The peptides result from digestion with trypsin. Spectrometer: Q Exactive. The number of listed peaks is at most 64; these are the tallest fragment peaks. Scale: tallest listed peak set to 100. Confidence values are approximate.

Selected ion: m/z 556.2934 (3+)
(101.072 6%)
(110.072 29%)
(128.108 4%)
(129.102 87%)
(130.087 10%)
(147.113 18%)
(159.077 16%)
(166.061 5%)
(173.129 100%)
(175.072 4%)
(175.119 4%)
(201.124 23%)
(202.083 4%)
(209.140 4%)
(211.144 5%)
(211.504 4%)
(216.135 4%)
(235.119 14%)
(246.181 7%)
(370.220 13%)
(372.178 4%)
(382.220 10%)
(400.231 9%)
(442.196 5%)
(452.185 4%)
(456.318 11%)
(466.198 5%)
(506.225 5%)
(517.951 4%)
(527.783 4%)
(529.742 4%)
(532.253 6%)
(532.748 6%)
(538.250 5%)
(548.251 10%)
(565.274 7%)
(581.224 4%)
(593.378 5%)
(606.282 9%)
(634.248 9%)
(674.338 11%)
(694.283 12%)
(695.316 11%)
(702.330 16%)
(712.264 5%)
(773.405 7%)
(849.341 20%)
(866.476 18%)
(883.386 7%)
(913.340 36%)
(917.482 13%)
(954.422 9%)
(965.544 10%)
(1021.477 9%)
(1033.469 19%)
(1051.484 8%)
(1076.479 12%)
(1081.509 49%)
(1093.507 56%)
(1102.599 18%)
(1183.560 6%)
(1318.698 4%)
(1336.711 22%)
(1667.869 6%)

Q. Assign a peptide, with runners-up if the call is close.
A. DSKPHHVSADHPLVK
Confidence: 99%
Lower-ranked matches: nothing close

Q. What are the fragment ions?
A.
147.113,y(1)+ +K
246.181,y(2)+ +V
456.318,y(4)+ +PL
593.378,y(5)+ +H
866.476,y(8)+ +SAD
965.544,y(9)+ +V
1102.599,y(10)+ +H
1336.711,y(12)+ +PH
517.951,y(14)+++ +SK
565.274,b(5)+
702.330,b(6)+ +H
606.282,b(11)++
129.102,y(1)-H2O+
130.087,y(1)-NH3+
1318.698,y(12)-H2O+
548.251,b(5)-NH3+
175.072,a(2)+
674.338,a(6)+
372.178,int PHH
110.072,imm H